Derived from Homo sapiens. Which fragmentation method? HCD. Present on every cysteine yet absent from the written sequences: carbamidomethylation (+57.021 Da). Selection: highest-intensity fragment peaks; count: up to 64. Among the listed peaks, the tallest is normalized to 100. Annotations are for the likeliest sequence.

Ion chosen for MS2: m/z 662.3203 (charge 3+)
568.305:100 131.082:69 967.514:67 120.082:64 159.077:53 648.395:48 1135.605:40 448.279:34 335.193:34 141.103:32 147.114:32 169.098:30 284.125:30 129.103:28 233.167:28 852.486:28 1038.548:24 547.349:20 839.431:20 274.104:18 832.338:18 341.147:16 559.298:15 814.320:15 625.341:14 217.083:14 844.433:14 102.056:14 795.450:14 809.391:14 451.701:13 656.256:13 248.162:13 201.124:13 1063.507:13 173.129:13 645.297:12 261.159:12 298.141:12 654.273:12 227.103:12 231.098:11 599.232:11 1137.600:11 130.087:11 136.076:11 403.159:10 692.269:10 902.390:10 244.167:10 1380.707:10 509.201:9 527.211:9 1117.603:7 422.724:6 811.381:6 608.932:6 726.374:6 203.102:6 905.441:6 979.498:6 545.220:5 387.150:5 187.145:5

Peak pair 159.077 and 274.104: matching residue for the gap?
Taking the difference yields 115.027, in agreement with aspartate (D), residue mass 115.027.

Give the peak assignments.
ion	m/z
y11++	568.305
a2+	131.082
y9+	967.514
imm(F)	120.082
b2+	159.077
y6+	648.395
y11+	1135.605
y4+	448.279
y3+	335.193
int(PA-CO)	141.103
y1+	147.114
int(PA)	169.098
int(PAD)	284.125
y1-H2O+	129.103
y8+	852.486
y10+	1038.548
y5+	547.349
b3+	274.104
b9-H2O+	832.338
int(PADG)	341.147
y11-H2O++	559.298
imm(E)	102.056
y2+	248.162
int(TV)	201.124
int(TV-CO)	173.129
int(TE)	231.098
y1-NH3+	130.087
b7+	692.269
y11-H2O+	1117.603
int(TT)	203.102
b6-H2O+	545.220

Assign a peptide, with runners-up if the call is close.
SADSTTEGTPADGFTVLSTK [confident]